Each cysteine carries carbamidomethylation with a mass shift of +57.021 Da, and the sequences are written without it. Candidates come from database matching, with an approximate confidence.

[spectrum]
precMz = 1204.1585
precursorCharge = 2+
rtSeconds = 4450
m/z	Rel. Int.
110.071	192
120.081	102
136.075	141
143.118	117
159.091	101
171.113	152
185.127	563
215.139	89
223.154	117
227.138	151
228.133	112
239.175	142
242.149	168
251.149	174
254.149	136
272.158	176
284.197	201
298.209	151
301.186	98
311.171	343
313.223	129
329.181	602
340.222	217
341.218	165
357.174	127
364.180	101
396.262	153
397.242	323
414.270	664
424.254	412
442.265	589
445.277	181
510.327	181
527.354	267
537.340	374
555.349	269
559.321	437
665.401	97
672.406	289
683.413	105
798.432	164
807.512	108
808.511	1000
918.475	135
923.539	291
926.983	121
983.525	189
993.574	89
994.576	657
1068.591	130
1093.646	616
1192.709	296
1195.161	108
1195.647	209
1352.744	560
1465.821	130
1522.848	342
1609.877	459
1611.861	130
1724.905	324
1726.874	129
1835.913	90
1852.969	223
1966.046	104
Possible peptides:
#1 TGLGLLQDSGLCVVADK[Label:13C(6)15N(2)]LNFIR[Label:13C(6)15N(4)] (99%)
Modifications: a heavy SILAC label on K17 and a heavy SILAC label on R22
Mass error: -1.5 ppm
Matched intensity: 82%
Cleavages seen: 19 of 21
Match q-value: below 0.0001
Taxon: Homo sapiens
Stretches of unproven order: T1-L3
Annotation: {"y6": 808.511, "a5": 414.270, "y8": 994.576, "y9": 1093.646, "b4": 329.181, "b5": 442.265, "y1": 185.127, "y11": 1352.744, "y14": 1609.877, "y4": 559.321, "b5-H2O": 424.254, "b6-H2O": 537.340, "b4-H2O": 311.171, "y13": 1522.848, "y15": 1724.905, "y10": 1192.709, "y7": 923.539, "y5": 672.406, "b6": 555.349, "a6": 527.354, "y16": 1852.969, "precursor-NH3^2": 1195.647, "int(LGL)": 284.197, "y17^2": 983.525, "y3": 445.277, "b3": 272.158, "int(LQ)": 242.149, "int(GLGL)": 341.218, "b8": 798.432, "int(GL)": 171.113, "y2": 298.209, "b3-H2O": 254.149, "y16-NH3^2": 918.475, "y19^2": 1068.591, "y12": 1465.821, "int(LQD)": 357.174, "y16^2": 926.983, "int(GL-CO)": 143.118, "int(LN)": 228.133, "precursor-H2O^2": 1195.161, "b7": 683.413, "y17": 1966.046, "imm F": 120.081, "a4": 301.186, "b7-H2O": 665.401}

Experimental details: The sample is from Homo sapiens. Experimental condition: strain: HEK293T; material: nuclear extract pull-down; extract: mononucleosome pull-down, in-gel digest; bait: H2AK119ub1 mononucleosome and unmodified H2A mononucleosome mixed. The protein sample was treated with trypsin for digestion. Instrument: Q Exactive; fragmentation: HCD.